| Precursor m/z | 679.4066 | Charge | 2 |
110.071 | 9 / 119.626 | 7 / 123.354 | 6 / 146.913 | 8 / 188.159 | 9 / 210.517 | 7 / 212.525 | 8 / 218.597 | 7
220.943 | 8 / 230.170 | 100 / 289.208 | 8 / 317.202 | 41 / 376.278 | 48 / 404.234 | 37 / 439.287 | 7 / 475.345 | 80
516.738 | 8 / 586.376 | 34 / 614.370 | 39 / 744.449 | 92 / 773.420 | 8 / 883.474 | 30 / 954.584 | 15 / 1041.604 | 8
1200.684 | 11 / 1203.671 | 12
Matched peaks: 230.170: cleaved tag; 289.208: a_1; 317.202: b_1; 376.278: y_1; 404.234: b_2; 475.345: y_2; 586.376: a_4; 614.370: b_4; 744.449: y_5; 883.474: b_7; 954.584: y_7; 1041.604: y_8
Candidates, best first:
- [TMT6plex]-SSPLPGDVK[TMT6plex], 98%
Molecular formula: C55[13C]8H106N12[15N]2O18
Error: -2.4 ppm
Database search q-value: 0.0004
Species: Homo sapiens
Stretches of unproven order: P3-L4, P5-D7

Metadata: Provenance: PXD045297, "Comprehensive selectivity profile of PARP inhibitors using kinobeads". Species sampled: Homo sapiens. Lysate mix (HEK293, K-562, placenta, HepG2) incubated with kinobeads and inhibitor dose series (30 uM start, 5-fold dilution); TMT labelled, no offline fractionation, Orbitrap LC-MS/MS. Conditions of this sample: material: lysate mix of HEK293, K-562, HepG2 cells and placenta; method: kinobeads pull-down, TMT labelled. Digestion: trypsin.